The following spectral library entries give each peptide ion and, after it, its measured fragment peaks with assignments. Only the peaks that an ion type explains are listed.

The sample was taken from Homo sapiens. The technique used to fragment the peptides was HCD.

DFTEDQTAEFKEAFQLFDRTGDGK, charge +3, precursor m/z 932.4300
204.135 124 y(2)
235.108 999 a(2)
263.102 257 b(2)
346.140 130 b(3)-H2O
364.153 121 b(3)
633.333 391 y(6)
748.371 132 y(7)
806.395 110 y(14)(2+)
877.425 104 y(8)-H2O
895.431 328 y(8)
944.483 120 y(16)(2+)
1008.511 138 y(9)
1119.547 136 y(10)-NH3
1152.059 329 y(20)(2+)
1216.567 314 y(21)(2+)
1283.641 142 y(11)
1354.679 257 y(12)
1483.714 294 y(13)
Confidence in the match: 99%